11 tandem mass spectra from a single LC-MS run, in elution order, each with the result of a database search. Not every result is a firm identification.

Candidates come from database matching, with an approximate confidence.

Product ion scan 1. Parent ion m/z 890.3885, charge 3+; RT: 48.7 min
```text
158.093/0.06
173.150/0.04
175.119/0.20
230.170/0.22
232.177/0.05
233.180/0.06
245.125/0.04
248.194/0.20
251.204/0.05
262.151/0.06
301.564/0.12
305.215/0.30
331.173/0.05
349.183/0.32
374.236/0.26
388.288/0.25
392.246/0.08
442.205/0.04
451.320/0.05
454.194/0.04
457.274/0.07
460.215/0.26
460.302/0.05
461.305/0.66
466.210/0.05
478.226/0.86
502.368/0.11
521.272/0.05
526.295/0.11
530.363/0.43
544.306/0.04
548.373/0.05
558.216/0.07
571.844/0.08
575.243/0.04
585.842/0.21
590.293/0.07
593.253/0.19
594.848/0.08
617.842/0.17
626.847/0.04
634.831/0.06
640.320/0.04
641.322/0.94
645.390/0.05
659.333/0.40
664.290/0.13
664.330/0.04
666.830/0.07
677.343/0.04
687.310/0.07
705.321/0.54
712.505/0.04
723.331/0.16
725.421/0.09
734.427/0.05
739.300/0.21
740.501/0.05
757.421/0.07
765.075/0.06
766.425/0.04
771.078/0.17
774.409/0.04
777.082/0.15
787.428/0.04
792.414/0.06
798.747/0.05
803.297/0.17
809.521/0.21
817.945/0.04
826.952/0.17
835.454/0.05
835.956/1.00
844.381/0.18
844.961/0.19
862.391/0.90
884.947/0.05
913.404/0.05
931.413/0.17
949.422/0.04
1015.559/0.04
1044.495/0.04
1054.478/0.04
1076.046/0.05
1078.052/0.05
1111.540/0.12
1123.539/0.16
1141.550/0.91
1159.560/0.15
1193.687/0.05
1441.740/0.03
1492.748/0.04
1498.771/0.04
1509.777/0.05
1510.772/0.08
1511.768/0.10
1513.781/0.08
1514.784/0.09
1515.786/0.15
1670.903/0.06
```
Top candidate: no peptide assigned

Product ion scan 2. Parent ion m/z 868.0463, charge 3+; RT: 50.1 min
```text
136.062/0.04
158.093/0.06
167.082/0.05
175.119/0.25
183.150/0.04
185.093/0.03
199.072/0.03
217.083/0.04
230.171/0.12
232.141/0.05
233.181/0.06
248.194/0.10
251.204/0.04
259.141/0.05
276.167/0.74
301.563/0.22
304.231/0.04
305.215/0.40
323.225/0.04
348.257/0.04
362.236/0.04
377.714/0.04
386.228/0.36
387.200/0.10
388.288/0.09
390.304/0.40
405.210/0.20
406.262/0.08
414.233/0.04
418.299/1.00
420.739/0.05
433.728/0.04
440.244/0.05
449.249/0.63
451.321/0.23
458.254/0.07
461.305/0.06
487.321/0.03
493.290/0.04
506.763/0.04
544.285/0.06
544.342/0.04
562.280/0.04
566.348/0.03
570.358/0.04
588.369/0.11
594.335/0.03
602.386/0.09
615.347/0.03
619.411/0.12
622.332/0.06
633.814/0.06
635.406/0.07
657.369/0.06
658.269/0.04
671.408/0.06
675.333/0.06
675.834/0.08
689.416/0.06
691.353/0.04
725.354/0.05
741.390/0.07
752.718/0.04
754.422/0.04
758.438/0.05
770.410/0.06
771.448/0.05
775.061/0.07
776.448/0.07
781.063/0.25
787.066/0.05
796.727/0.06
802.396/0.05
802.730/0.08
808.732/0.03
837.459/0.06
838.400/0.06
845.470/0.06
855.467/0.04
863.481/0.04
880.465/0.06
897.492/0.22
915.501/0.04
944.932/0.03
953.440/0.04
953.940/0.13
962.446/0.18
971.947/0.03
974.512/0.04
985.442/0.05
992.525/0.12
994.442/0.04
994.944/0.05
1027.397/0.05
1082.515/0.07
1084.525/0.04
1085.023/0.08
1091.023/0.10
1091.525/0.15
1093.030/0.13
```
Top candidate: (+304.21)-LPSSSSEM(+15.99)GS(+79.97)QDGS(+79.97)PLRETR as its M+1 isotope
P(correct): 0.95
Elemental formula: C92[13C]7H168N28[15N]2O45P2S | Bond coverage: 10 of 19 | Taxon: Mus musculus
Fragment matches:
y1-NH3	158.093
internal PS-H2O	167.082
y1	175.119
internal PS	185.093
internal SE-H2O	199.072
internal SE	217.083
y2-NH3	259.141
y2	276.167
whole tag	305.215
y6-NH3²⁺	377.714
y6²⁺	386.228
y3-H2O	387.200
a1	390.304
y3	405.210
b1	418.299
y7-H3PO4²⁺	420.739
y8-H3PO4²⁺	449.249
y9-H3PO4²⁺	506.763
y4-NH3	544.285
b3	602.386
y5-NH3	657.369
b4-H2O	671.408
b4	689.416
y6-NH3	754.422
b5-H2O	758.438
y6	771.448
b5	776.448
b6-H2O	845.470
b6	863.481
y8-H3PO4	897.492
b7-H2O	974.512
b7	992.525

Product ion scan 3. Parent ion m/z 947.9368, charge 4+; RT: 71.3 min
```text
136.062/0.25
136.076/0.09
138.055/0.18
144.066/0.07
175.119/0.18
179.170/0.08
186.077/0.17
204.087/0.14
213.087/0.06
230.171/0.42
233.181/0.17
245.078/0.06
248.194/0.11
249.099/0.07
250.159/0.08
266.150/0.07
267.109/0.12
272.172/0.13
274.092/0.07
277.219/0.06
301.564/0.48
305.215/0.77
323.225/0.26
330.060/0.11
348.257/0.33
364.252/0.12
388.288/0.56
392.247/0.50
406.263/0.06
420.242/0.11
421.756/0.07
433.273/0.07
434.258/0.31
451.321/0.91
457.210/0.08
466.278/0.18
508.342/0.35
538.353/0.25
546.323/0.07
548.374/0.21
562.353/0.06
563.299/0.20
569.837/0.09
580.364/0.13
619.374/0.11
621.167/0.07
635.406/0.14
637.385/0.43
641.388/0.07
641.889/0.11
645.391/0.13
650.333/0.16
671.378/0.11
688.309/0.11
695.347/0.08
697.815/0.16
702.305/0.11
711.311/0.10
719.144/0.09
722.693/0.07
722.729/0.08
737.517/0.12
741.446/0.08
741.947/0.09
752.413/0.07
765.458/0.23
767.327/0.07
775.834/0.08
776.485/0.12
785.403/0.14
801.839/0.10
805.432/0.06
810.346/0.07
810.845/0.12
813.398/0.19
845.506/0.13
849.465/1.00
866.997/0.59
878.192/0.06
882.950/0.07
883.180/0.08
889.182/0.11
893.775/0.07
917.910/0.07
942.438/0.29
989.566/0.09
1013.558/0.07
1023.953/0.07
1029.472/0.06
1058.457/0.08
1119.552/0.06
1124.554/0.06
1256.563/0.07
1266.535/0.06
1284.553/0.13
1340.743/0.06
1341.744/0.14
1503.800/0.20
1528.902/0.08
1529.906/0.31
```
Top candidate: (+304.21)-EESYESS(+79.97)GEHES(+79.97)LTM(+15.99)ESLK(+304.21)PDEGK(+304.21) as its M+2 isotope
P(correct): 0.50
Close rivals: (+304.21)-EESYESS(+79.97)GEHESLT(+79.97)M(+15.99)ESLK(+304.21)PDEGK(+304.21) as its M+2 isotope (0.40)
Same sequence; the site is what is uncertain.
Taxon: Mus musculus
Fragment matches for the first candidate:
imm(Y)	136.076
whole tag	305.215
a1	406.263
b1	434.258
y1	451.321
y2	508.342
b2	563.299
y3-H2O	619.374
y3	637.385
y6²⁺	641.388
y6²⁺ M+1	641.889
internal K(+304.21)PD	645.391
b3	650.333
b10-H3PO4²⁺	711.311
y8²⁺	741.446
y8²⁺ M+1	741.947
y4	752.413
b11-H3PO4²⁺	775.834
a4	785.403
b4	813.398
y5	849.465
b5	942.438
b6	1029.472
b9-H3PO4	1284.553

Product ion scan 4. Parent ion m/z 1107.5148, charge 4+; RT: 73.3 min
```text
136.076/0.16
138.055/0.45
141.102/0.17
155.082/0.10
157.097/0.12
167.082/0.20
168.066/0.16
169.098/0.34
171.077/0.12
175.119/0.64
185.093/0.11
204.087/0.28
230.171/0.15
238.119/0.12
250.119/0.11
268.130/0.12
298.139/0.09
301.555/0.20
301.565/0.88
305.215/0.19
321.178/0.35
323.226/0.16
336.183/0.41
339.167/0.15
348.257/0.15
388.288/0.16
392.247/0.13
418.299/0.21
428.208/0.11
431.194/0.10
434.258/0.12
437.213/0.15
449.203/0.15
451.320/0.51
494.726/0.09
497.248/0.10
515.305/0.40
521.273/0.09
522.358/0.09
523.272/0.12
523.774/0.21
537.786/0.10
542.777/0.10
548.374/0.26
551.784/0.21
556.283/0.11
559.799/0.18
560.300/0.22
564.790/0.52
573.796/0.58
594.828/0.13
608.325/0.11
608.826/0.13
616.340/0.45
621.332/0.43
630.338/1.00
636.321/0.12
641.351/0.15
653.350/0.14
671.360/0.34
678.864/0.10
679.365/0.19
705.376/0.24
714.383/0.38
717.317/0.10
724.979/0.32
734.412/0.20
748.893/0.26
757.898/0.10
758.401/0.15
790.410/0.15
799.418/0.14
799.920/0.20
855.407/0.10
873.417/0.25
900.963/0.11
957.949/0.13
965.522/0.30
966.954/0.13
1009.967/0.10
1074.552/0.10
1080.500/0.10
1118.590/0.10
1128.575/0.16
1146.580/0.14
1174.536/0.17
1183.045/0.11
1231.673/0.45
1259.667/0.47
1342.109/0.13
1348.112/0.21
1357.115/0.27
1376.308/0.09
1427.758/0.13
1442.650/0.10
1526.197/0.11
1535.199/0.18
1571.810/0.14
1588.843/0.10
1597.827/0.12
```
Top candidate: (+304.21)-SRGEHSSTLPASTPSYTSGTSPTSLSSLEEDSDSS(+79.97)PSRR as its M+2 isotope
P(correct): 0.75
Close rivals: (+304.21)-SRGEHSSTLPASTPSYTSGTSPTSLSSLEEDSDS(+79.97)SPSRR as its M+2 isotope (0.10)
Same sequence; the site is what is uncertain.
Taxon: Mus musculus
Fragment matches for the first candidate:
imm(Y)	136.076
y1	175.119
whole tag	305.215
y6-H3PO4²⁺	336.183
b1	392.247
y8-H3PO4²⁺	437.213
internal TPSY	449.203
y9-H3PO4²⁺	494.726
y4	515.305
b7²⁺	523.272
b7²⁺ M+1	523.774
b8-H2O²⁺	564.790
b8²⁺	573.796
b9-H2O²⁺	621.332
b9²⁺	630.338
y6-H3PO4	671.360
b10²⁺	678.864
b10²⁺ M+1	679.365
b11-H2O²⁺	705.376
b11²⁺	714.383
b4	734.412
b12-H2O²⁺	748.893
b12²⁺	757.898
b12²⁺ M+1	758.401
b13-H2O²⁺	799.418
b13-H2O²⁺ M+1	799.920
y8-H3PO4	873.417
y19-H3PO4²⁺	1009.967
a8	1118.590
b8-H2O	1128.575
b8	1146.580
y23-H3PO4²⁺	1183.045
a9	1231.673
b9	1259.667
b11	1427.758
b13-H2O	1597.827

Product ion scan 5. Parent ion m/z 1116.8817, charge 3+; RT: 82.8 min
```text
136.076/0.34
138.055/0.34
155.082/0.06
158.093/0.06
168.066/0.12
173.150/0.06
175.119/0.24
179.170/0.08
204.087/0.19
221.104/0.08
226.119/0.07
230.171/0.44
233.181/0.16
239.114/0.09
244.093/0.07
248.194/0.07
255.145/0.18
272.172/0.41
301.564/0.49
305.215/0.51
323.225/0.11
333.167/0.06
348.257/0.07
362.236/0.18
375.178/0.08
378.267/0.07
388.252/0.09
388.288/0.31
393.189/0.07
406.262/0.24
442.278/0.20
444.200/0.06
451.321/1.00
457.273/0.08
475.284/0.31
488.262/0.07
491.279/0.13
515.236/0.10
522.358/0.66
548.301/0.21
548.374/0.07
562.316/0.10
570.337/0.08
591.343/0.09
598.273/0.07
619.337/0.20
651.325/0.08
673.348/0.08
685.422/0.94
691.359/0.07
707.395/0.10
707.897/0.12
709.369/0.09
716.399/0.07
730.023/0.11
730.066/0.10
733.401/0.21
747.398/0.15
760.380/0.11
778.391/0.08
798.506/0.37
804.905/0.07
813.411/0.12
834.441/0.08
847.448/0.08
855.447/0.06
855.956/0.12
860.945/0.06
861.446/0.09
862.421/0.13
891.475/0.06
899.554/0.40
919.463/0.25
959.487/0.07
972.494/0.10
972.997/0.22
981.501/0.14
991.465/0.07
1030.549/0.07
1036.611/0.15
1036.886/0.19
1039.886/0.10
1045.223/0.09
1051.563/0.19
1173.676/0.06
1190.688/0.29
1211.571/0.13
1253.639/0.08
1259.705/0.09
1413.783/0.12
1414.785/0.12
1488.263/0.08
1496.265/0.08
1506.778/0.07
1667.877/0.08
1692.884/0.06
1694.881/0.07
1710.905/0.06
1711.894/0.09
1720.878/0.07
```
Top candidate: (+304.21)-TSSES(+79.97)IYSRPGSSIPGS(+79.97)PGHTIYAK(+304.21) as its M+1 isotope
P(correct): 0.70
Close rivals: (+304.21)-TSSESIYS(+79.97)RPGSSIPGS(+79.97)PGHTIYAK(+304.21) as its M+1 isotope (0.10); (+304.21)-TS(+79.97)SESIYSRPGSSIPGS(+79.97)PGHTIYAK(+304.21) as its M+1 isotope (0.05)
Same sequence; the site is what is uncertain.
Taxon: Mus musculus
Fragment matches for the first candidate:
imm(Y)	136.076
whole tag	305.215
a1	378.267
internal PGHT	393.189
b1	406.262
y1	451.321
b2-H2O	475.284
y2	522.358
b3-H2O	562.316
y3	685.422
b4-H2O	691.359
y11-H3PO4²⁺	707.395
y11-H3PO4²⁺ M+1	707.897
b4	709.369
b5-H3PO4	778.391
y4	798.506
b13-H3PO4²⁺	813.411
b6-H3PO4	891.475
y5	899.554
y15-H2O²⁺	919.463
y6	1036.611
y8	1190.688
y9-H3PO4	1259.705
y11-H3PO4	1413.783
y11-H3PO4 M+1	1414.785

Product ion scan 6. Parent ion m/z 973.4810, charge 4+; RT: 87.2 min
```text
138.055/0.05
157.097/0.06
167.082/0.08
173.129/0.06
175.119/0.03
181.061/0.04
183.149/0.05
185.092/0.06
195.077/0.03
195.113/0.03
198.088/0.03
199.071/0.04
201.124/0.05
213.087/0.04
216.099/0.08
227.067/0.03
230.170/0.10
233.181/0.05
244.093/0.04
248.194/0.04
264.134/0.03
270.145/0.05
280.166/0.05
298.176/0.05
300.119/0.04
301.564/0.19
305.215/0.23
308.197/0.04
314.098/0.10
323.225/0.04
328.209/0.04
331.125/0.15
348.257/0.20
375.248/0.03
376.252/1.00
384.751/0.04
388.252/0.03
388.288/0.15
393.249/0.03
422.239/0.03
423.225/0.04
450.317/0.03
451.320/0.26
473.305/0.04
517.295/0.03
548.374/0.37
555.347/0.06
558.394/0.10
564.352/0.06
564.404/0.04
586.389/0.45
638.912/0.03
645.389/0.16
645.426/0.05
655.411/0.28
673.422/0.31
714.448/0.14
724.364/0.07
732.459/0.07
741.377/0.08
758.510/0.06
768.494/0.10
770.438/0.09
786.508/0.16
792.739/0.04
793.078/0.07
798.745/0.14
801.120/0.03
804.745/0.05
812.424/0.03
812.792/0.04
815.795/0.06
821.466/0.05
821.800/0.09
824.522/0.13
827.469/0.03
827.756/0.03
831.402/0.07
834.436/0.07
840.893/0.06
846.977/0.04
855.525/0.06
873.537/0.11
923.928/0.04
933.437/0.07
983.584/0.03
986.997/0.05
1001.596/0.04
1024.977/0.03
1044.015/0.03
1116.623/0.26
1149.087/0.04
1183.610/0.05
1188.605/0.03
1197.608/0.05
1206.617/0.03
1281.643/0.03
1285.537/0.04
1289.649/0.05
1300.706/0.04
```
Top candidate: (+304.21)-APISLSQDPSPPLNGS(+79.97)TTSC(+57.02)GPDRRTPS(+79.97)PK(+304.21) as its M+2 isotope
P(correct): 0.15
Close rivals: (+304.21)-APISLSQDPSPPLNGSTTS(+79.97)C(+57.02)GPDRRTPS(+79.97)PK(+304.21) as its M+2 isotope (0.10); (+304.21)-APISLSQDPS(+79.97)PPLNGSTTSC(+57.02)GPDRRTPS(+79.97)PK(+304.21) as its M+2 isotope (0.10); (+304.21)-APISLSQDPSPPLNGST(+79.97)TSC(+57.02)GPDRRTPS(+79.97)PK(+304.21) as its M+2 isotope (0.10)
Same sequence; the site is what is uncertain.
Fragment matches for the first candidate:
internal PS-CO	157.097
internal PS-H2O	167.082
internal IS-CO	173.129
internal PS	185.092
internal PP	195.113
internal SQ-H2O	198.088
internal IS	201.124
internal DP	213.087
internal SQ	216.099
internal QD	244.093
internal PIS-H2O	280.166
internal PIS	298.176
internal DPS	300.119
whole tag	305.215
internal PPL	308.197
internal SQD	331.125
a1	348.257
b1	376.252
internal PPLN	422.239
y1	451.320
b2	473.305
y2	548.374
a3	558.394
y7-H3PO4²⁺	564.352
b3	586.389
a4	645.426
b4-H2O	655.411
b4	673.422
y4-H3PO4	714.448
a5	758.510
b5-H2O	768.494
b5	786.508
y4	812.424
b6-H2O	855.525
b6	873.537
b7-H2O	983.584
b7	1001.596
b8	1116.623
b10	1300.706

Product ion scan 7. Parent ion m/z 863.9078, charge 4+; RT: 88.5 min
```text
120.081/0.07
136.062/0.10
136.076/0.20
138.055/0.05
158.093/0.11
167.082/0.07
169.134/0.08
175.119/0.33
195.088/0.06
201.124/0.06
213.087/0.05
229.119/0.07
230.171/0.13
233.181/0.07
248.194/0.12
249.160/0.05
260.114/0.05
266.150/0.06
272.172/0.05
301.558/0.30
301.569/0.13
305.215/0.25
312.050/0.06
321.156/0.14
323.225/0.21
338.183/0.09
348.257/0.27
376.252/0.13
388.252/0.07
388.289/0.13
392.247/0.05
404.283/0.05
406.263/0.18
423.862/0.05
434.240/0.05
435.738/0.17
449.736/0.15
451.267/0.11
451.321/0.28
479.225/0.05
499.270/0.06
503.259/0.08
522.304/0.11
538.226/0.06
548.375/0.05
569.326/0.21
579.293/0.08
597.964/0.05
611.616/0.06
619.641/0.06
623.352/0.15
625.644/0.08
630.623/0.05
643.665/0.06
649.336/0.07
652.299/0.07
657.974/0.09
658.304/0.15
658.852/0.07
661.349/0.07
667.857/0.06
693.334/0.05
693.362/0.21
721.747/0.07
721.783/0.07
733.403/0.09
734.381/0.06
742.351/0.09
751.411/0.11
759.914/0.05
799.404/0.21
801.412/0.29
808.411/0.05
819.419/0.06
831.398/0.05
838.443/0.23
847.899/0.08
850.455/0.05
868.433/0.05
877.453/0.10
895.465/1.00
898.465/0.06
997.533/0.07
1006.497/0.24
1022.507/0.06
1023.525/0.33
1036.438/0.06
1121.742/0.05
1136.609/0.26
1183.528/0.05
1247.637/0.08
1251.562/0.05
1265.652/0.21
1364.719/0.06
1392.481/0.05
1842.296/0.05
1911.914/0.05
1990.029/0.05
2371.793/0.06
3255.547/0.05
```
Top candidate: (+304.21)-TYYS(+79.97)PVYRS(+79.97)PNHGTVELQGSQTALYR as its M+1 isotope
P(correct): 0.98
Elemental formula: C141[13C]7H226N38[15N]2O51P2 | Bond coverage: 14 of 25 | Taxon: Mus musculus
Fragment matches:
imm(Y)	136.076
y1-NH3	158.093
y1	175.119
internal HG	195.088
internal TV	201.124
internal VE	229.119
whole tag	305.215
y2-NH3	321.156
y2	338.183
b1	406.263
y3-NH3	434.240
y3	451.267
y9-H2O²⁺	503.259
y4	522.304
b2	569.326
y5	623.352
b8-H3PO4²⁺	658.852
y6-H2O	733.403
y6-NH3	734.381
b9-H3PO4²⁺	742.351
y6	751.411
b4-H3PO4	801.412
y7	838.443
b11-H3PO4²⁺	847.899
y8-H2O	877.453
y8	895.465
b5-H3PO4	898.465
b6-H3PO4	997.533
y9-NH3	1006.497
y9	1023.525
y10	1136.609
y11-H2O	1247.637
y11	1265.652
y12	1364.719

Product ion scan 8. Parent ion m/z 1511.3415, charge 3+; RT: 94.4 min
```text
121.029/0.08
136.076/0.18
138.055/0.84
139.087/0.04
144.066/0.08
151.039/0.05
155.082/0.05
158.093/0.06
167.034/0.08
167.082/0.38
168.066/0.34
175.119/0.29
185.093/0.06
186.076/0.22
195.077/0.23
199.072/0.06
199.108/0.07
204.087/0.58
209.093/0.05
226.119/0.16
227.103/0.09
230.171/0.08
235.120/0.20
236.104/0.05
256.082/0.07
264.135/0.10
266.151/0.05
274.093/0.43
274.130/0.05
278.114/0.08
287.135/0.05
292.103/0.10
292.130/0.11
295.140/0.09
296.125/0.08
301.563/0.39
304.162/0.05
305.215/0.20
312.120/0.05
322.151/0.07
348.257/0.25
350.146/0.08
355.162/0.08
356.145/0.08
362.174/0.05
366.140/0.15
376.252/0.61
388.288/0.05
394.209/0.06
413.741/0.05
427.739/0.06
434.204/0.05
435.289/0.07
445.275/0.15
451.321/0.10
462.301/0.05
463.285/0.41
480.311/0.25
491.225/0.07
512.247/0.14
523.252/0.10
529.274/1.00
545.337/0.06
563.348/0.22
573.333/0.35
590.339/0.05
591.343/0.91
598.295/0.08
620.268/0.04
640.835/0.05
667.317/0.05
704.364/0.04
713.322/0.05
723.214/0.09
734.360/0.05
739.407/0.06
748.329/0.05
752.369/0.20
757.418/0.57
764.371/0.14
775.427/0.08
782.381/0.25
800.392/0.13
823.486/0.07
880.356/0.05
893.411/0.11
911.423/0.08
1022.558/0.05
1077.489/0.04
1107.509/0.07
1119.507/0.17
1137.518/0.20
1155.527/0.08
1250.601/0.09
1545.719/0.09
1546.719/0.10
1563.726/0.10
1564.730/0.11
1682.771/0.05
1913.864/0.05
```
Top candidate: (+304.21)-ASQPS(+79.97)PPAQEAGYSTLAQSYTPDHPSELPEEPSS(+79.97)PQER as its M+2 isotope
P(correct): 0.85
Elemental formula: C182[13C]7H288N48[15N]2O75P2 | Bond coverage: 7 of 37 | Taxon: Mus musculus
Fragment matches:
imm(Y)	136.076
y1-NH3	158.093
internal PS-H2O	167.082
y1	175.119
internal PS	185.093
internal TP	199.108
internal PE-H2O	209.093
internal QP	226.119
internal PE	227.103
internal HP	235.120
internal PPA	266.151
y2-NH3	287.135
internal AGY	292.130
y2	304.162
whole tag	305.215
internal HPS	322.151
a1	348.257
internal PDH	350.146
internal PQE	355.162
internal PEE	356.145
internal YTP	362.174
b1	376.252
internal PPAQ	394.209
a2	435.289
b2-H2O	445.275
b2	463.285
y4-NH3	512.247
internal PPAQE	523.252
y4	529.274
a3	563.348
b3-H2O	573.333
b3	591.343
y5-H3PO4	598.295
b5-H3PO4	757.418
y7-H3PO4	782.381
y7	880.356
y8-H3PO4	911.423
b8-H3PO4	1022.558
y10-H3PO4	1137.518
y11-H3PO4	1250.601
y14-H3PO4	1563.726
y14-H3PO4 M+1	1564.730

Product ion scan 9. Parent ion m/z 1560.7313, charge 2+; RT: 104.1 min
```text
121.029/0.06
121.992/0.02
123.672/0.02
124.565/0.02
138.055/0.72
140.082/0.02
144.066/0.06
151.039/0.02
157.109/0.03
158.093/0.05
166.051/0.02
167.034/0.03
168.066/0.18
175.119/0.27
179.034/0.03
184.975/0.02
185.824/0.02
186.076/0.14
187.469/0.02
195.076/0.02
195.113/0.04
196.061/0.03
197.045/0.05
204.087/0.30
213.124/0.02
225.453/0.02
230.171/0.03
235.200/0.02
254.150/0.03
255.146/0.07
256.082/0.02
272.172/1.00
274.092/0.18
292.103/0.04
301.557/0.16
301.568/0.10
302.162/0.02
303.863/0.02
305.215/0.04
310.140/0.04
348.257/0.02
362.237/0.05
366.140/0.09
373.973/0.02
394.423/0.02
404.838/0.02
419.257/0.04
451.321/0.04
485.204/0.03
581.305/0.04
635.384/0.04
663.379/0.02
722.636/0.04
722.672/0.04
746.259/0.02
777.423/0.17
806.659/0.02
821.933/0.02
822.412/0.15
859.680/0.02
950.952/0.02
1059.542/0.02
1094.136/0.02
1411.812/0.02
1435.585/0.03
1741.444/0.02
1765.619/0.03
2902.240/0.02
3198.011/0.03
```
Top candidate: (+304.21)-GGPFNPGSGGPLPASSPSS(+79.97)FDGPSPPDPR as its M+1 isotope
P(correct): 0.40
Close rivals: (+304.21)-GGPFNPGSGGPLPASSPS(+79.97)SFDGPSPPDPR as its M+1 isotope (0.25); (+304.21)-GGPFNPGSGGPLPASS(+79.97)PSSFDGPSPPDPR as its M+1 isotope (0.15)
Same sequence; the site is what is uncertain.
Fragment matches for the first candidate:
y1-H2O	157.109
y1-NH3	158.093
y1	175.119
y2-NH3	255.146
y2	272.172
whole tag	305.215
internal PPD	310.140
b1	362.237
b2	419.257
y5	581.305
a4	635.384
b4	663.379
b5	777.423
y8	822.412
y13	1435.585

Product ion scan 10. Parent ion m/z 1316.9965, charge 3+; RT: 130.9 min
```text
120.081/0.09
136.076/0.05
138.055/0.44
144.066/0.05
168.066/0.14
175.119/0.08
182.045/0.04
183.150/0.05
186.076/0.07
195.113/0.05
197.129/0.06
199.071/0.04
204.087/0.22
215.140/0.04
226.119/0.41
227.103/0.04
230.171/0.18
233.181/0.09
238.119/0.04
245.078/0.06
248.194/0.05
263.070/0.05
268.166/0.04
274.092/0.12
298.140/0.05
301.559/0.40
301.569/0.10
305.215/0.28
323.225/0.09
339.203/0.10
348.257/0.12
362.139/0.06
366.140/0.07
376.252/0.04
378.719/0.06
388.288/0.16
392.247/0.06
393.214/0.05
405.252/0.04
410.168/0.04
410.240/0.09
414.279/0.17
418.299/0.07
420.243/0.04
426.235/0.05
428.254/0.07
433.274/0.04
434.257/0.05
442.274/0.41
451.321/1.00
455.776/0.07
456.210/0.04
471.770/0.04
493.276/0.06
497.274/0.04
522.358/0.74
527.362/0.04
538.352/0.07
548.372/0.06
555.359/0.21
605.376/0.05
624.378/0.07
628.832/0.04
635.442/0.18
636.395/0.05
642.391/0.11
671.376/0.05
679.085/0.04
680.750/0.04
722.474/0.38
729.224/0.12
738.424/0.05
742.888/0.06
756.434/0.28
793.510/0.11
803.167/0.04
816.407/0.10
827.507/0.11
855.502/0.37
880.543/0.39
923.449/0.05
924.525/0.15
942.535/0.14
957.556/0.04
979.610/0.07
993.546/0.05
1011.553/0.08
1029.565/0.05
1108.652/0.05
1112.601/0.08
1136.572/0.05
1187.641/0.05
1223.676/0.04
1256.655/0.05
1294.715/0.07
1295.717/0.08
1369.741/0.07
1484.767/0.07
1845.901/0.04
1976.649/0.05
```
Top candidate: (+304.21)-HLSNVSSTGS(+79.97)IDM(+15.99)VDSPQ(+0.98)LATLADEVSASLAK(+304.21)
P(correct): 0.45
Close rivals: (+304.21)-HLSNVSSTGS(+79.97)IDM(+15.99)VDSPQLATLADEVSASLAK(+304.21) as its M+1 isotope (0.40)
Either deamidation, or the instrument picked a heavier isotope.
Taxon: Mus musculus
Fragment matches for the first candidate:
internal TL-H2O	197.129
internal TL	215.140
internal PQ(+0.98)	227.103
internal DE	245.078
internal DM(+15.99)	263.070
whole tag	305.215
internal DM(+15.99)V	362.139
b4²⁺	378.719
a1	414.279
b5²⁺	428.254
b1	442.274
y1	451.321
b6²⁺	471.770
y2	522.358
a2	527.362
b2	555.359
b3-H2O	624.378
b10-H3PO4²⁺	628.832
y3	635.442
b3	642.391
y4	722.474
b4-H2O	738.424
b12-H3PO4²⁺	742.888
b4	756.434
y5	793.510
b13-H3PO4²⁺	816.407
a5	827.507
b5	855.502
y6	880.543
b15-H3PO4²⁺	923.449
b6-H2O	924.525
b6	942.535
y7	979.610
b7-H2O	1011.553
b7	1029.565
y8	1108.652
b8-H2O	1112.601
b9	1187.641
y9	1223.676
b10-H3PO4	1256.655
y10	1294.715
y10 M+1	1295.717
b11-H3PO4	1369.741
b12-H3PO4	1484.767
b15-H3PO4	1845.901

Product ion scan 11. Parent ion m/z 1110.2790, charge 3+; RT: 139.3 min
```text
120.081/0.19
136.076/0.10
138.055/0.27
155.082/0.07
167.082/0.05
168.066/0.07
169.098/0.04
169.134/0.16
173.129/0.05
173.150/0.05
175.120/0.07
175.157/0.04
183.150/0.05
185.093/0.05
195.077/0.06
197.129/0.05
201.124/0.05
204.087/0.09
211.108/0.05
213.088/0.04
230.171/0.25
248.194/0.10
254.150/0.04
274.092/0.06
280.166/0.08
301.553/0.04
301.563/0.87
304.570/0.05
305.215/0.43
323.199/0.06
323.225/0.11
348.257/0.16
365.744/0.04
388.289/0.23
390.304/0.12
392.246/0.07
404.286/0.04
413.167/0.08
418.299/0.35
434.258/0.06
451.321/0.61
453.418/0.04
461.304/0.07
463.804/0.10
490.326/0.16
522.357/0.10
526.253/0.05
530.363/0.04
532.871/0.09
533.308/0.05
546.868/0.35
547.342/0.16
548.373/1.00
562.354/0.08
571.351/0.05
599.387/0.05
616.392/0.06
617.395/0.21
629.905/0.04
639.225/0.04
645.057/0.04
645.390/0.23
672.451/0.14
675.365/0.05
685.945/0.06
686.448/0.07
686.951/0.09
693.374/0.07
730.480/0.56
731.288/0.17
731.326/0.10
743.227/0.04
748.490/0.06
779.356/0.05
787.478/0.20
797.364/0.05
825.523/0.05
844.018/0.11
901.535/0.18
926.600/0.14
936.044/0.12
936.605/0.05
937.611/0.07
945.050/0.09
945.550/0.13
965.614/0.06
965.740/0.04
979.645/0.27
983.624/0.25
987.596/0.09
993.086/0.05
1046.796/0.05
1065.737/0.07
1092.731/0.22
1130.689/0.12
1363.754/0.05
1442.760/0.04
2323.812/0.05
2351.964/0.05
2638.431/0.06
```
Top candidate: (+304.21)-IEK(+304.21)LPS(+79.97)ISDLDSIFGPVLS(+79.97)PK(+304.21) as its M+1 isotope
P(correct): 0.98
Elemental formula: C128[13C]21H248N26[15N]6O47P2 | Bond coverage: 6 of 20 | Taxon: Mus musculus
Fragment matches:
imm(F)	120.081
internal GP	155.082
internal PV-CO	169.134
internal IS-CO	173.129
internal PV	197.129
internal IS	201.124
internal GPV	254.150
whole tag	305.215
y4-H3PO4²⁺	365.744
a1	390.304
b1	418.299
y1	451.321
y6-H3PO4²⁺	463.804
b3²⁺	490.326
y2-H2O	530.363
b4²⁺	546.868
b2	547.342
y2	548.373
internal EK(+304.21)	562.354
y3-H3PO4	617.395
b6-H3PO4²⁺	629.905
b7-H3PO4²⁺	686.448
b7-H3PO4²⁺ M+1	686.951
y4-H3PO4	730.480
b9-H3PO4²⁺	787.478
b10-H3PO4²⁺	844.018
b11-H3PO4²⁺	901.535
y6-H3PO4	926.600
b12-H3PO4²⁺	945.050
b12-H3PO4²⁺ M+1	945.550
b3	979.645
y7-H3PO4	983.624
b4	1092.731
y8-H3PO4	1130.689

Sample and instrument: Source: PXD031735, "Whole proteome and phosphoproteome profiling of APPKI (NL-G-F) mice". The sample analysed here came from Mus musculus. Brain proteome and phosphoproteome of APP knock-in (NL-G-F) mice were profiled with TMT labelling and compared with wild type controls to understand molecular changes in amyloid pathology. Sample conditions: material: brain. Protein digestion was performed with trypsin. Fragmentation by HCD; spectra measured on Q Exactive HF.